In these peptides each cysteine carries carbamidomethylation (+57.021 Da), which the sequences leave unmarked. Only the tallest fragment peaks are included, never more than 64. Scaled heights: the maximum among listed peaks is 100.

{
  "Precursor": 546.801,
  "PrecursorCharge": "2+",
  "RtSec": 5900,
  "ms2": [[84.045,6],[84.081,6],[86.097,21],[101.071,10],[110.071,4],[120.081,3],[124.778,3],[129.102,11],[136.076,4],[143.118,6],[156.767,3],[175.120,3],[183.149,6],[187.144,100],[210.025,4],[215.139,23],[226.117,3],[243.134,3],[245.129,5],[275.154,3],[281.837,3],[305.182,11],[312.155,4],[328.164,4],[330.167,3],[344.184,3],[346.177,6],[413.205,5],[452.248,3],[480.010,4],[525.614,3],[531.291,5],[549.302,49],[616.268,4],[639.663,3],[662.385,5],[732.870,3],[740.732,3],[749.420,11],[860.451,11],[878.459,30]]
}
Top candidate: TLESLPFTGK (confidence 99%)
Molecular formula: C50H81N11O16
Theoretical neutral mass: 1091.5863 Da
Matched intensity: 83%
Observed mass: 1091.587 Da
Residues the ladder does not order: T1-L2, T8-K10
Fragment assignments:
84.045 Imm-E-18
84.081 Imm-K-17
86.097 Imm-L/I
120.081 Imm-F
129.102 y1-18
187.144 a2
215.139 b2
243.134 internal LE
245.129 internal PF
275.154 y5^2
305.182 y3
312.155 internal LES-18
328.164 internal PFT-18
330.167 internal LES
344.184 b3
346.177 internal PFT
413.205 b4-18
452.248 y4
531.291 y5-18
549.302 y5
662.385 y6
749.420 y7
860.451 y8-18
878.459 y8

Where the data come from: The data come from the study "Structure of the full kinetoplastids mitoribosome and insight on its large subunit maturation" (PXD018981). Species listed for the study: Leishmania tarentolae and Trypanosoma cruzi cruzi. The proteins had been digested by trypsin. Measured on Q Exactive.